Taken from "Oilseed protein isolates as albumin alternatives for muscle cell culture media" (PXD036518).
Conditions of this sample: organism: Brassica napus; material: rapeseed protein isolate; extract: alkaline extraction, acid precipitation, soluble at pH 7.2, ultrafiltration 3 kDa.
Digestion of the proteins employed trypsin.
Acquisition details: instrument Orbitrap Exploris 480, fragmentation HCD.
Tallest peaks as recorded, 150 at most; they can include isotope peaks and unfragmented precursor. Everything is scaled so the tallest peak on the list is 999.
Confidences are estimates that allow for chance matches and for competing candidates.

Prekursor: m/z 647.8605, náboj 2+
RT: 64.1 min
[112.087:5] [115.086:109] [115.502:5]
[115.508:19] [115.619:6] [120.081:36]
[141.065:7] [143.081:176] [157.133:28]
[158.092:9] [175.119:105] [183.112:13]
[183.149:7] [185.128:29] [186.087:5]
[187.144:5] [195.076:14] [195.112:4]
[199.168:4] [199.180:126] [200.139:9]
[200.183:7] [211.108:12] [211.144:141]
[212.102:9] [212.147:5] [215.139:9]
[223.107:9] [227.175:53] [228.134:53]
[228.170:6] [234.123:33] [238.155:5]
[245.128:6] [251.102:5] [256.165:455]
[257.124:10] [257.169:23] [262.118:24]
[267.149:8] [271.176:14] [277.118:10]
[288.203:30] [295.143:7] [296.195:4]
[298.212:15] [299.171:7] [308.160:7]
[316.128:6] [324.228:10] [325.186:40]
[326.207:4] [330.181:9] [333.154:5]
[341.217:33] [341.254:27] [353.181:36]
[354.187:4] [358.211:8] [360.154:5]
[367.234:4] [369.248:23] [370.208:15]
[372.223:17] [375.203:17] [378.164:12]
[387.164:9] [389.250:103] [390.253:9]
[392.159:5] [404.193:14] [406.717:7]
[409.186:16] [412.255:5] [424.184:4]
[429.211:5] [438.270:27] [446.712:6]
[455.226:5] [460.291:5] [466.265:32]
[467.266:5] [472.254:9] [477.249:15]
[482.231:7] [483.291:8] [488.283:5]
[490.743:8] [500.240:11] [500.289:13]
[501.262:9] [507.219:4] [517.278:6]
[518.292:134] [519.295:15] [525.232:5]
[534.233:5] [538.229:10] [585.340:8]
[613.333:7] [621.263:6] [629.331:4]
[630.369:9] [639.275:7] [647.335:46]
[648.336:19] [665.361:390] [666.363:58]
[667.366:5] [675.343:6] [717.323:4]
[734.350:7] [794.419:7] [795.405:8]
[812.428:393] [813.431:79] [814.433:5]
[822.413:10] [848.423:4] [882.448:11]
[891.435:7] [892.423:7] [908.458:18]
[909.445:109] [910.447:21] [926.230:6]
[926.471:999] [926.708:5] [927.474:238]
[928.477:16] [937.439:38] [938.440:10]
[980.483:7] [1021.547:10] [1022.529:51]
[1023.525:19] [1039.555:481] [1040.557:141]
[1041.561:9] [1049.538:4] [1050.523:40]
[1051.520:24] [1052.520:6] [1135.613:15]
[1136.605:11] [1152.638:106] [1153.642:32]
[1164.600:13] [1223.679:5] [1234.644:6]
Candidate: AALLNFFETLR
Certainty: 99%
Lower-ranked matches: n/a
Molecular formula: C61H95N15O16
Calculated mass: 1293.7081 Da
Residues the ladder does not order: none
Peak assignments: y7 926.47, y8 1039.56, b3 256.17, y6 812.43, y5 665.36, y7 iso1 927.47, b2 143.08, y8 iso1 1040.56, y4 518.29, LL-CO internal 199.18, y7-NH3 909.45, a2 115.09, y9 1152.64, y1 175.12, y3 389.25, y6 iso1 813.43, y5 iso1 666.36, LN internal 228.13, LL internal 227.18, y8-NH3 1022.53, immonium F 120.08, LLN internal 341.22, NF-CO internal 234.12, b5-NH3 466.27, y9 iso1 1153.64, y2 288.20, AL internal 185.13, AL-CO internal 157.13, a4 341.25, NF internal 262.12, b4 369.25, b3 iso1 257.17, y7-NH3 iso1 910.45, y8-NH3 iso1 1023.53, y7-H2O 908.46, y3-NH3 372.22, LNF internal 375.20, y7 iso2 928.48, NFF internal 409.19, ALL internal 298.21, y4 iso1 519.30, y9-NH3 1135.61, y2-NH3 271.18, FET internal 378.16, y8-H2O 1021.55, NFFE internal 538.23, FE internal 277.12, LN-CO internal 200.14, y4-NH3 501.26, y8 iso2 1041.56, TL internal 215.14, y1-NH3 158.09, y3 iso1 390.25, b5 483.29, y6-NH3 795.41, FF-CO internal 267.15, b6-NH3 613.33, LL-CO internal iso1 200.18, FF internal 295.14, y6-H2O 794.42, y6^2 406.72, a3 228.17, y7-NH3^2 455.23, TL-CO internal 187.14, b5-NH3 iso1 467.27, y10 1223.68, FET-H2O internal 360.15, y6 iso2 814.43, y5 iso2 667.37, ALLN internal 412.26, b3-H2O 238.16, LLNF internal 488.28, FFET internal 525.23, immonium R-NH3 112.09, FFE internal 424.18